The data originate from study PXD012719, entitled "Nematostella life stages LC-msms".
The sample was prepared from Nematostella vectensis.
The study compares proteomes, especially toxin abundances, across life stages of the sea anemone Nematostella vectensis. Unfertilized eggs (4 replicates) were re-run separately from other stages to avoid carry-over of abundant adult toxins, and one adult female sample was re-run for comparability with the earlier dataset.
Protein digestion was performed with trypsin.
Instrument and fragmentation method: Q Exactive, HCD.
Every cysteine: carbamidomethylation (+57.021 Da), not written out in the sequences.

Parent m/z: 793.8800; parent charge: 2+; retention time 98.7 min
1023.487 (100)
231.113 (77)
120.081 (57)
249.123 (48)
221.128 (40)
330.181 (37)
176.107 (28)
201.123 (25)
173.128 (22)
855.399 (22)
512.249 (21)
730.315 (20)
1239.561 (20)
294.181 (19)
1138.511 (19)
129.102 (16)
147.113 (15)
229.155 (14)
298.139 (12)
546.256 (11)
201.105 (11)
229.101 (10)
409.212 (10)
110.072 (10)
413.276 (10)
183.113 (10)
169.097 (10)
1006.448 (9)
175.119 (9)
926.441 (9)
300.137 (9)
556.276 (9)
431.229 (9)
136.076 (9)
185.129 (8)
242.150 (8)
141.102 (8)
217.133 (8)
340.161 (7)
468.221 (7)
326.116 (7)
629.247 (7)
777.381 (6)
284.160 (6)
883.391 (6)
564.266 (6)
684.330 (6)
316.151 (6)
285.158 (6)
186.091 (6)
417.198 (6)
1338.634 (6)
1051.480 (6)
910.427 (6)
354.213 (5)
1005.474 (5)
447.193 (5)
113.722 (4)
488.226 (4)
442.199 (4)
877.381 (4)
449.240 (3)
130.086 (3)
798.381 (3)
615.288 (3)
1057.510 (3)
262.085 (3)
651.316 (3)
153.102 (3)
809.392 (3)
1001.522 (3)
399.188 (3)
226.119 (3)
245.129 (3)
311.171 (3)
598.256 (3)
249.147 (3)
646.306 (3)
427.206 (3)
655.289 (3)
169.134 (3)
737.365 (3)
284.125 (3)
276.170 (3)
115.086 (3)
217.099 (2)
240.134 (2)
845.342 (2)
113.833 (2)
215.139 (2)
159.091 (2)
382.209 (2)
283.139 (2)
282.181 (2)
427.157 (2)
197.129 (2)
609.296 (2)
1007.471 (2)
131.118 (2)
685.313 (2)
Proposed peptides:
* FTVTDPAGNQFDFK, probability 0.99
Molecular formula: C73H103N17O23
Mass error: +2.6 ppm
Source protein: PLAT domain-containing protein (NEMVEDRAFT_v1g243173, A7S6B6)
Assigned peaks: 120.081 [imm F] | 129.102 [y1-H2O+] | 130.086 [y1-NH3+] | 141.102 [int. PA-CO] | 147.113 [y1+] | 169.097 [int. PA] | 173.128 [int. TV-CO] | 183.113 [int. TV-H2O] | 201.123 [int. TV] | 221.128 [a2+] | 226.119 [int. PAG] | 231.113 [b2-H2O+] | 249.123 [b2+] | 276.170 [y2-H2O+] | 284.125 [int. DPA] | 294.181 [y2+] | 298.139 [int. VTD-H2O] | 316.151 [int. VTD] | 330.181 [b3-H2O+] | 340.161 [int. PAGN] | 409.212 [y3+] | 417.198 [int. TVTD] | 431.229 [b4-H2O+] | 449.240 [b4+] | 468.221 [int. PAGNQ] | 512.249 [y9++] | 546.256 [b5-H2O+] | 556.276 [y4+] | 564.266 [b5+] | 615.288 [int. PAGNQF] | 684.330 [y5+] | 798.381 [y6+] | 855.399 [y7+] | 926.441 [y8+] | 1005.474 [y9-H2O+] | 1023.487 [y9+] | 1138.511 [y10+] | 1239.561 [y11+] | 1338.634 [y12+]